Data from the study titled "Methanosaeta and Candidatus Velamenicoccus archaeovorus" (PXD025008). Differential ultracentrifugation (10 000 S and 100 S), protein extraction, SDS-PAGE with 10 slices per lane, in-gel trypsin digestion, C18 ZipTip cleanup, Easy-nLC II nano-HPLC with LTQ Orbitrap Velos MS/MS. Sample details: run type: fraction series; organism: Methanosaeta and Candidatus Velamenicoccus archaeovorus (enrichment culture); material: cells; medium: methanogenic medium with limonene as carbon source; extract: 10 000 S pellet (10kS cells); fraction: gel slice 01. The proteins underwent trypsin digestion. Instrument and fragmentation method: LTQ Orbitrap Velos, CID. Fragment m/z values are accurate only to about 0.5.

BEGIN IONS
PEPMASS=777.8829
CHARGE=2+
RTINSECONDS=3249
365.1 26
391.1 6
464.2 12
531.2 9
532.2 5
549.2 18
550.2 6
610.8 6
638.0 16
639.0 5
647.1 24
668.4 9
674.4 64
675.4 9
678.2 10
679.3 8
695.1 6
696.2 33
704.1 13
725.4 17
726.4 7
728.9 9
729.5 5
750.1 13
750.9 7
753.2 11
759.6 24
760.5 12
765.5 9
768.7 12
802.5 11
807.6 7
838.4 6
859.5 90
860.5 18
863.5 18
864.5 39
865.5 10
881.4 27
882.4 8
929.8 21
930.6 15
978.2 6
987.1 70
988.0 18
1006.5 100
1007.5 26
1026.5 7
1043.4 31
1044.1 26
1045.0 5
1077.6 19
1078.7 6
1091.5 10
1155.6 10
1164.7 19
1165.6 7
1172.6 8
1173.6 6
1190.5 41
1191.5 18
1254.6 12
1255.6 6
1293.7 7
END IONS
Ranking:
* FDQSAFGQPIVSMK [99%]
Modified residues: none | Molecular formula: C70H107N17O21S | Theoretical neutral mass: 1553.7548 Da | Error: -2.3 ppm | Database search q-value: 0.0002 | Observed mass: 1553.751 Da | Order taken from the database: F1-D2, P9-I10, S12-K14
Annotated peaks: 1006.5: y9+, 859.5: y8+, 674.4: y6+, 1190.5: b11+, 696.2: b6+, 881.4: b8+, 365.1: y3+, 1007.5: y9+ isotope, 647.1: y12++, 1077.6: y10+, 1164.7: y11+, 1191.5: b11+ isotope, 860.5: y8+ isotope, 549.2: b5+, 638.0: y12-H2O++, 768.7: parent-H2O++, 464.2: y4+, 753.2: b7+, 802.5: y7+, 1091.5: b10+, 678.2: b6-H2O+, 531.2: b5-H2O+, 675.4: y6+ isotope, 1172.6: b11-H2O+, 882.4: b8+ isotope, 1165.6: y11+ isotope, 391.1: b3+, 550.2: b5+ isotope, 1078.7: y10+ isotope